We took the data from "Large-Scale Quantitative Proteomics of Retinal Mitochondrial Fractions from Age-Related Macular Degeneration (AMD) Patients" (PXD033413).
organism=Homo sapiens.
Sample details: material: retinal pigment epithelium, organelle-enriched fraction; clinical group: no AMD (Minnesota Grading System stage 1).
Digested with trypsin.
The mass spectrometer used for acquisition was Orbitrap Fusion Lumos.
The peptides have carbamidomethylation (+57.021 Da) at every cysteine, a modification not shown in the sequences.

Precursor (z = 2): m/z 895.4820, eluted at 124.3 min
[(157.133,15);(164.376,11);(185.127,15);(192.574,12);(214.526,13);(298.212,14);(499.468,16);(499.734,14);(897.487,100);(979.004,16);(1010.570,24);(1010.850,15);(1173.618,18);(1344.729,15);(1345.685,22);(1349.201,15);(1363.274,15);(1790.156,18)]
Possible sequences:
#1 ALLFGDYLPQNIQAAR: 90%
Mods: none
Formula: C82H128N22O23
Intensity explained: 52%
Bond coverage: 5 of 15
Protein: Protein sel-1 homolog 1 (SEL1L, Q9UBV2)
Residues: 228-243
Taxon: Homo sapiens
Precursor neutral mass: 1788.949 Da
Specificity: one end was not made by the enzyme
Peak annotations: 897.487 (y8); 1010.570 (y9); 1345.685 (y12); 185.127 (b2); 157.133 (a2); 298.212 (b3)